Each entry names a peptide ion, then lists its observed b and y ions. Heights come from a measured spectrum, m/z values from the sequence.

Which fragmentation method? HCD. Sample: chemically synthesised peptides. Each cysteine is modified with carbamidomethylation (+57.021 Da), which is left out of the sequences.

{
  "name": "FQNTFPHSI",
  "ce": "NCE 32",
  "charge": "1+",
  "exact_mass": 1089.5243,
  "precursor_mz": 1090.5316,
  "mz": [276.134, 356.193, 390.177, 453.246, 491.225, 600.314, 638.293, 701.362, 815.405, 872.405, 959.437],
  "intensity": [210, 280, 60, 1000, 100, 100, 50, 40, 80, 100, 100],
  "label": ["b2", "y3", "b3", "y4", "b4", "y5", "b5", "y6", "y7", "b7", "b8"]
}

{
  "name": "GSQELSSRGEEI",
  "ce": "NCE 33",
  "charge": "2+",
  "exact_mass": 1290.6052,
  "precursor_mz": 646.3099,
  "mz": [132.102, 145.061, 261.145, 273.119, 402.162, 515.246, 603.310, 690.342, 777.374, 845.411, 890.458, 902.433, 1019.500, 1031.475, 1147.559, 1160.518],
  "intensity": [90, 60, 30, 80, 170, 30, 60, 200, 1000, 50, 650, 20, 520, 150, 40, 90],
  "label": ["y1", "b2", "y2", "b3", "b4", "b5", "y5", "y6", "y7", "b8", "y8", "b9", "y9", "b10", "y10", "b11"]
}

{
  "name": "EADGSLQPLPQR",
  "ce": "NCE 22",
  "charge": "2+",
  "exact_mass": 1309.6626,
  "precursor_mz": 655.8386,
  "mz": [175.119, 201.087, 303.178, 316.114, 400.230, 460.167, 513.314, 555.799, 573.251, 610.367, 701.310, 738.426, 851.510, 911.447, 938.542, 995.563, 1110.590],
  "intensity": [30, 30, 10, 20, 430, 50, 30, 40, 70, 1000, 240, 230, 100, 90, 30, 30, 40],
  "label": ["y1", "b2", "y2", "b3", "y3", "b5", "y4", "y10++", "b6", "y5", "b7", "y6", "y7", "b9", "y8", "y9", "y10"]
}

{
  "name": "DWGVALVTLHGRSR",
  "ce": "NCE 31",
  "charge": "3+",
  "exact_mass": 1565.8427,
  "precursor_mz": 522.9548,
  "mz": [302.114, 359.135, 413.736, 463.270, 519.812, 555.331, 604.865, 612.332, 633.375],
  "intensity": [70, 70, 20, 40, 80, 370, 100, 10, 1000],
  "label": ["b2", "b3", "y7++", "y8++", "y9++", "y10++", "y11++", "y5", "y12++"]
}

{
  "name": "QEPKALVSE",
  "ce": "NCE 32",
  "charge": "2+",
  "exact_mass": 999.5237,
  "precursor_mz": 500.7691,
  "mz": [148.060, 235.092, 258.108, 334.161, 372.219, 483.256, 518.282, 646.377, 667.377, 743.430],
  "intensity": [520, 1000, 180, 50, 40, 50, 70, 30, 60, 500],
  "label": ["y1", "y2", "b2", "y3", "y7++", "b4", "y5", "y6", "b6", "y7"]
}